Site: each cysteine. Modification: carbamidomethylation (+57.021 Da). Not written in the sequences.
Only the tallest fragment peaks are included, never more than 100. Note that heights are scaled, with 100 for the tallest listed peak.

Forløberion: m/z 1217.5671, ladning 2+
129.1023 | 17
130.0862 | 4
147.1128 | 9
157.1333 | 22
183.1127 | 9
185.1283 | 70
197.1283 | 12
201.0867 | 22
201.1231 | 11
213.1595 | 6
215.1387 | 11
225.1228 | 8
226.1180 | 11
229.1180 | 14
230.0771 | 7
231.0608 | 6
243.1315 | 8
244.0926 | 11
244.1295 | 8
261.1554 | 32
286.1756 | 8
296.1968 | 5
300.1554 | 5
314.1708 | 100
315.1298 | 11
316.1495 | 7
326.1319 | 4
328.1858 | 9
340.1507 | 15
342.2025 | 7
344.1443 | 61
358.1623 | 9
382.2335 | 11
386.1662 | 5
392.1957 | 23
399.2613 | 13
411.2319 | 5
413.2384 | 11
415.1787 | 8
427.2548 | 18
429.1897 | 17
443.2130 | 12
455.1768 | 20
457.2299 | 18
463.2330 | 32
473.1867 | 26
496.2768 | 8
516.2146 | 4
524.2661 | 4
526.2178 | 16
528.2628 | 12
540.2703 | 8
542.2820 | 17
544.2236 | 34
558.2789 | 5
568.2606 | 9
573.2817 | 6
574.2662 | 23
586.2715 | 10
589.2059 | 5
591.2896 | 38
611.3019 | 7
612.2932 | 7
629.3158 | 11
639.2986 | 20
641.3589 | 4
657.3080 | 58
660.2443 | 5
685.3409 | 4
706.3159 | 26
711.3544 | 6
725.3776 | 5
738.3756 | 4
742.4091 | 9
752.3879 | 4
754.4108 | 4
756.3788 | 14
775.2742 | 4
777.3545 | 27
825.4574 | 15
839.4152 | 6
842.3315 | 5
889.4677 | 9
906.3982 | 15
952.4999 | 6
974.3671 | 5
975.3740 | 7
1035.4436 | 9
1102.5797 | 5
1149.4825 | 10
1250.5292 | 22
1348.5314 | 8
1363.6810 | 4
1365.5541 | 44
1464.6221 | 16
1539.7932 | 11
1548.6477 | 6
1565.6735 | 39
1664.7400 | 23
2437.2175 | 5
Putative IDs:
#1 LAEIDDIVTVDTNEEADQAMNK (0.99)
Modifications: none
Formula: C100H164N26O42S
Calculated mass: 2433.1217 Da
Precursor error: -0.8 ppm
Cleavages seen: 20 of 21
What each peak is:
| m/z | ion |
|---|---|
| 314.17 | b3 |
| 185.13 | b2 |
| 344.14 | int. IDD |
| 657.31 | b6 |
| 1365.55 | y12 |
| 1565.67 | y14 |
| 591.29 | y5 |
| 463.23 | y4 |
| 261.16 | y2 |
| 777.35 | y7 |
| 473.19 | int. EIDD |
| 706.32 | y6 |
| 392.20 | y3 |
| 574.27 | y5-NH3 |
| 1664.74 | y15 |
| 201.09 | int. AE |
| 157.13 | a2 |
| 1250.53 | y11 |
| 639.30 | b6-H2O |
| 457.23 | int. IDDI |
| 427.25 | b4 |
| 542.28 | b5 |
| 129.10 | y1-H2O |
| 1464.62 | y13 |
| 906.40 | y8 |
| 340.15 | int. EID-H2O |
| 229.12 | int. ID |
| 399.26 | a4 |
| 443.21 | int. DDIV |
| 315.13 | int. ADQ |
| 201.12 | int. VT |
| 629.32 | a6 |
| 244.09 | int. NE |
| 215.14 | int. EI-CO |
| 1149.48 | y10 |
| 358.16 | int. EID |
| 328.19 | int. DIV |
| 1035.44 | y9 |
| 183.11 | int. VT-H2O |
| 147.11 | y1 |
| 286.18 | a3 |
| 243.13 | int. EI |
| 225.12 | int. EI-H2O |
| 1348.53 | y12-NH3 |
| 244.13 | y2-NH3 |
| 316.15 | int. TVD |
| 213.16 | int. IV |
| 231.06 | int. DD |
| 1548.65 | y14-NH3 |
| 952.50 | b9-H2O |
| 386.17 | int. ADQA |
| 752.39 | b7-H2O |
| 130.09 | y1-NH3 |
| 524.27 | b5-H2O |

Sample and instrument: Species listed for the study: Spodoptera frugiperda and Trichoplusia ni. Sample details: strain: Sf21; material: cells; extract: tryptic peptides, high pH reversed-phase prefractionated; method: MaxQuant Andromeda peak list, HCD FTMS. Proteins were cut into peptides with trypsin. Fragment m/z values are singly charged equivalents where a charge could be assigned, and as recorded otherwise.